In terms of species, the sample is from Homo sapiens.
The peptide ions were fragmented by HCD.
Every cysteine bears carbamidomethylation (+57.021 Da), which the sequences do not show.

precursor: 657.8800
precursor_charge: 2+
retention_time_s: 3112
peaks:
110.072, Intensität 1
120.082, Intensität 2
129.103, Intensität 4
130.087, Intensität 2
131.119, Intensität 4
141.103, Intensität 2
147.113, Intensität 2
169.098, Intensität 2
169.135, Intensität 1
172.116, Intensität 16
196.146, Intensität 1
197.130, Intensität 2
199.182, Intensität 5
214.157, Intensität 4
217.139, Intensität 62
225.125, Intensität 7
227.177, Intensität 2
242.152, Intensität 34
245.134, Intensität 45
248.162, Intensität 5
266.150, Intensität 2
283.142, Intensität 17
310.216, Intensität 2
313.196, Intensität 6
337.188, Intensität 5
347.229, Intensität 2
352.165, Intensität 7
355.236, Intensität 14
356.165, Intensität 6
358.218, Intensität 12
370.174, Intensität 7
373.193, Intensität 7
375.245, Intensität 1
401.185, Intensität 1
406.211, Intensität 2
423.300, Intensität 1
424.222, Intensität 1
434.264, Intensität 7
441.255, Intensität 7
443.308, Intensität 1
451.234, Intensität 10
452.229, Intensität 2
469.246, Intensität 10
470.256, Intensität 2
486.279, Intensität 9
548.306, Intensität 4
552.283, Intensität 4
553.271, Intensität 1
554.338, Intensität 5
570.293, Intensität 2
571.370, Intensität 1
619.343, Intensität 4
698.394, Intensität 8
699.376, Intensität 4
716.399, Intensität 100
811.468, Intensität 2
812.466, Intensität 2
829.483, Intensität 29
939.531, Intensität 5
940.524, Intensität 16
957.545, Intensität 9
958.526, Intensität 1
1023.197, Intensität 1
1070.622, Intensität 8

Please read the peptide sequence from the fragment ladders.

The neutral mass of the precursor (m/z 657.8800, 2+) is 1313.745 Da.

y ions, from the C-terminus, starting at water plus a proton (19.018):
y1 147.113: +128.095 = K
y2 248.162: +101.049 = T
y3 347.229: +99.067 = V
y4 434.264: +87.035 = S
y5 548.306: +114.042 = N
y6 619.343: +71.037 = A
y7 716.399: +97.056 = P
y8 829.483: +113.084 = L/I
y9 957.545: +128.062 = Q
y10 1070.622: +113.077 = L/I
Mass difference, last y ion to MH+: 244.13 = tentatively F + P, or L/I + M, order unknown

Stepping through the b ions from the N-terminus, beginning from a proton (1.007):
b2 245.134: +244.127 = tentatively F + P, or L/I + M, order unknown
b3 358.218: +113.084 = L/I
b4 486.279: +128.061 = Q

Together the steps give <244.127>LQLPANSVTK, with each open stretch written as its mass. L = Leu or Ile.

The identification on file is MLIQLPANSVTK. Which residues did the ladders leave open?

ML weighs 244.125, for the gap of 244.127.
The whole peptide comes to 1313.738 Da, against 1313.745 measured.

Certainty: secure, 99%
Peak annotations: 129.10 = y1-H2O; 130.09 = y1-NH3; 141.10 = int PA-CO; 147.11 = y1; 169.10 = int PA; 199.18 = int LI-CO; 214.16 = int IQ-CO; 217.14 = a2; 227.18 = int LI; 242.15 = int IQ; 245.13 = b2; 248.16 = y2; 283.14 = int PAN; 347.23 = y3; 355.24 = int LIQ; 358.22 = b3; 370.17 = int PANS; 434.26 = y4; 469.25 = b4-NH3; 486.28 = b4; 548.31 = y5; 570.29 = int PANSVT; 619.34 = y6; 698.39 = y7-H2O; 699.38 = y7-NH3; 716.40 = y7; 811.47 = y8-H2O; 812.47 = y8-H2O isotope; 829.48 = y8; 939.53 = y9-H2O; 940.52 = y9-NH3; 957.55 = y9; 1070.62 = y10